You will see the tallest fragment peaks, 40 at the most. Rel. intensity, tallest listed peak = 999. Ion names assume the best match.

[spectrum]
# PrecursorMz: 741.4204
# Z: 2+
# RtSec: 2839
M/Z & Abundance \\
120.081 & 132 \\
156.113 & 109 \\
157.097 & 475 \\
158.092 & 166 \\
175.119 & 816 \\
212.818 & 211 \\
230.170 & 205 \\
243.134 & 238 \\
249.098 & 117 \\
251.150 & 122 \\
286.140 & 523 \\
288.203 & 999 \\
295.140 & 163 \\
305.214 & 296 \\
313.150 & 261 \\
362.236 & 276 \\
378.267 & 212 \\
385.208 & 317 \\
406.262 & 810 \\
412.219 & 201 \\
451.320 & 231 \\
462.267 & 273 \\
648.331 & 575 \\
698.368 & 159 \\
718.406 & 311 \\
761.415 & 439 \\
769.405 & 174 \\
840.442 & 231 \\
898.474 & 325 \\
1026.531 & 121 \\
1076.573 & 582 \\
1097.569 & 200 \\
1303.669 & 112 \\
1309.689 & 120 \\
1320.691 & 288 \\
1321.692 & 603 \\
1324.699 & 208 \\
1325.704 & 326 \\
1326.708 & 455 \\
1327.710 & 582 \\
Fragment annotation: 175.12 y(1)+ +R, 288.20 y(2)+ +I, 1076.57 y(9)+, 406.26 b(1)+ +(tmtpro)-T, 718.41 b(4)+ +PSQ, 158.09 y(1)-NH3+, 648.33 y(5)-NH3+, 378.27 a(1)+, 295.14 int PSQ-H2O, 313.15 int PSQ, 412.22 int PSQV, 120.08 F immonium, 305.21 whole tag
Likeliest peptide: (tmtpro)-TPSQVTFEIR
Match confidence: 0.90
Lower-ranked matches: none found
Modified residues: a TMTpro tag on the N-terminus
Mass error: +3.5 ppm
Bond coverage: 4 of 9
Protein's organism: Rattus norvegicus
Order not shown by the fragments: P2-Q4, V5-E8

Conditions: Organism of origin: Rattus norvegicus. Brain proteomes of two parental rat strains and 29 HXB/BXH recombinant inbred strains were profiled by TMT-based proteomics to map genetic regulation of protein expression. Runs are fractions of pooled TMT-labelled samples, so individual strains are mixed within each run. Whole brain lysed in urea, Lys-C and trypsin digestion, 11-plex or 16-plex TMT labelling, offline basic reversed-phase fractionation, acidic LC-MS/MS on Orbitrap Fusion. Conditions of this sample: material: whole brain. The proteins had been digested by trypsin. For these measurements the instrument was Orbitrap Fusion and fragmentation was done by HCD.